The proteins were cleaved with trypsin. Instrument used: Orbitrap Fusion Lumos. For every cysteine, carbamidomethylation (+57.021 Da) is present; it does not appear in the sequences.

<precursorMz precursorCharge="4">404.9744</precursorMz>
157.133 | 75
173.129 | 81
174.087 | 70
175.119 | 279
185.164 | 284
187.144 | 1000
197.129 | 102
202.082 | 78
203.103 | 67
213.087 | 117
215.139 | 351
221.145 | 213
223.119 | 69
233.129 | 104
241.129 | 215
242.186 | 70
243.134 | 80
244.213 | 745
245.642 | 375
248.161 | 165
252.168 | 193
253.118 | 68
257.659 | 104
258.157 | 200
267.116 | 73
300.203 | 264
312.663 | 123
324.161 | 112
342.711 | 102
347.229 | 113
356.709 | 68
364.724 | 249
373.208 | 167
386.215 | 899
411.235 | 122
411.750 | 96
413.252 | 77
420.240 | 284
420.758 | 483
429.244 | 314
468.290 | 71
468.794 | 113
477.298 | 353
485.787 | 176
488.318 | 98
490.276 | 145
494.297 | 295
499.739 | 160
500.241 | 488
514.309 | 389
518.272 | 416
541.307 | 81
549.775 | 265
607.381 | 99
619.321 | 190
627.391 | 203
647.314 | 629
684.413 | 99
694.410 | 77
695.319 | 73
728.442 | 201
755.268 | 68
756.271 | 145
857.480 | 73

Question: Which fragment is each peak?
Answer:
175.119 y1
386.215 y3
514.309 y4
257.659 y4^2+
627.391 y5
728.442 y6
364.724 y6^2+
857.480 y7
429.244 y7^2+
485.787 y8^2+
258.157 b2
518.272 b4
647.314 b5
324.161 b5^2+
420.240 y7-H2O^2+
541.307 y9-H2O^2+
241.129 b2-NH3
490.276 a4
619.321 a5

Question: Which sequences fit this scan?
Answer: TRPYEIETLKPNR, probability 0.99

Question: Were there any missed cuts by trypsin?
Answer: No missed sites.

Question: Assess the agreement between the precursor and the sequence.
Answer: Compared with the calculated m/z (404.9743), the error amounts to +0.2 ppm.